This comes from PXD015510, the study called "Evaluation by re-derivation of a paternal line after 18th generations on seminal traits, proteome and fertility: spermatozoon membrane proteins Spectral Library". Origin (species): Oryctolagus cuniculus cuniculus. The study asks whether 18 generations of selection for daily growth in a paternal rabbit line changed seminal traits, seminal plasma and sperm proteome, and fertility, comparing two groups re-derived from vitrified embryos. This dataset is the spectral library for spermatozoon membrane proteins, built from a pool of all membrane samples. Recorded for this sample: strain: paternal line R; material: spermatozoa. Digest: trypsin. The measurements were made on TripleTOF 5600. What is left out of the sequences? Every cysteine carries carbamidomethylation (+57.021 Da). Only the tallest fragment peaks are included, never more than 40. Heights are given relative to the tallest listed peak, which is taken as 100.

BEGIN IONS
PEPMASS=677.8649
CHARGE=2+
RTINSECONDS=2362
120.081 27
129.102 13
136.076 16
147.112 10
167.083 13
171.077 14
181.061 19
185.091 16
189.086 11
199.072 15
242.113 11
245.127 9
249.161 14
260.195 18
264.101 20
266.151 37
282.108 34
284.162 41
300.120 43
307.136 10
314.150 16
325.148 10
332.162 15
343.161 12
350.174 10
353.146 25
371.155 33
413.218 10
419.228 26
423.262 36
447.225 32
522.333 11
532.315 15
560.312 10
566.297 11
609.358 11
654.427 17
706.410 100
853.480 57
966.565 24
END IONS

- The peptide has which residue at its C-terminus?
  Lysine, written K.

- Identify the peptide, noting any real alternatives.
  ESTALFPSVYLK (confidence 99%)

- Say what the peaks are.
  imm. F (120.081), y1-H2O (129.102), imm. Y (136.076), y1 (147.112), int PS-H2O (167.083), int PS (185.091), a2 (189.086), b2-H2O (199.072), int FP (245.127), y2 (260.195), int PSV-H2O (266.151), int PSV (284.162), b3-H2O (300.120), int FPS-H2O (314.150), int FPS (332.162), b4-H2O (371.155), y3 (423.262), int PSVY (447.225), y4 (522.333), y5 (609.358), y6 (706.410), y7 (853.480), y8 (966.565)

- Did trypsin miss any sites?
  No missed sites.

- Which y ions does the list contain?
  y1, y2, y3, y4, y5, y6, y7 and y8.